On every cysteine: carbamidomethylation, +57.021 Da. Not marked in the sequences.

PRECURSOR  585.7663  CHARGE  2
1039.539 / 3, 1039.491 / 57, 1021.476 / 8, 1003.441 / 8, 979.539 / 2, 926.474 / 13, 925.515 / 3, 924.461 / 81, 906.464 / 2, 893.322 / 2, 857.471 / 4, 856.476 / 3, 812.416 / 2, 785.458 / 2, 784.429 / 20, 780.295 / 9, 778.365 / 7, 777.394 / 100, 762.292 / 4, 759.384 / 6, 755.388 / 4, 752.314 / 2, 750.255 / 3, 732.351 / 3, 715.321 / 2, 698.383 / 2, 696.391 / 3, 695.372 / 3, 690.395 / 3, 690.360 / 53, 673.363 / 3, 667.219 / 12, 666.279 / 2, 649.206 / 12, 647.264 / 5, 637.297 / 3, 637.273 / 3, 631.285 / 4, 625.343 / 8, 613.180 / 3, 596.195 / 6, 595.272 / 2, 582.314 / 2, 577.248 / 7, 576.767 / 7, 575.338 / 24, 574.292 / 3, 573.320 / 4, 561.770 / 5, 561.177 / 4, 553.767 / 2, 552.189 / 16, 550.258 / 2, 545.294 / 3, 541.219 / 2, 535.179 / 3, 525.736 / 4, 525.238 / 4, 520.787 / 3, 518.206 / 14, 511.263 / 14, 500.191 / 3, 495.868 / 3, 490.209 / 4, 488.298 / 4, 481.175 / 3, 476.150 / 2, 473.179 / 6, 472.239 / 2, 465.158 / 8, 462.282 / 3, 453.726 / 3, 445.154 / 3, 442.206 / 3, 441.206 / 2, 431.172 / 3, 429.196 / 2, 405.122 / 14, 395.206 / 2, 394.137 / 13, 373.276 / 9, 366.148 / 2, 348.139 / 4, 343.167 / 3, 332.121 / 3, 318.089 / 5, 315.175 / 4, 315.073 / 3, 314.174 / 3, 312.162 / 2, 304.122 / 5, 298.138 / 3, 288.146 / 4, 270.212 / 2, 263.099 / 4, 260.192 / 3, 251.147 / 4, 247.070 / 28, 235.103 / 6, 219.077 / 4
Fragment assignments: 260.192 -> y2+, 373.276 -> y3+, 488.298 -> y4+, 575.338 -> y5+, 690.360 -> y6+, 777.394 -> y7+, 924.461 -> y8+, 1039.491 -> y9+, 247.070 -> b2+, 394.137 -> b3+, 481.175 -> b4+, 596.195 -> b5+, 759.384 -> y7-H2O+, 906.464 -> y8-H2O+, 453.726 -> y8-H2O++, 1021.476 -> y9-H2O+, 893.322 -> b8-H2O+, 219.077 -> a2+, 366.148 -> a3+, 576.767 -> precursor-H2O++, 577.248 -> precursor-NH3++, 263.099 -> internal DF, 318.089 -> internal DSD, 405.122 -> internal SDSD, 431.172 -> internal DSDL, 465.158 -> internal DFSD
Match: MDFSDSDLLK (near certain, 99%)
Molecular formula: C50H79N11O19S | Theoretical neutral mass: 1169.5274 Da | Mass error: -8.0 ppm | Backbone bonds with an ion: 8 of 9 | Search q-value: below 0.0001 | From protein: Meprin A subunit beta (MEP1B, Q16820) | Protein positions: 239-248 | Species: Homo sapiens | Measured neutral mass: 1169.518 Da | Order not shown by the fragments: L9-K10

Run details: Digested with trypsin.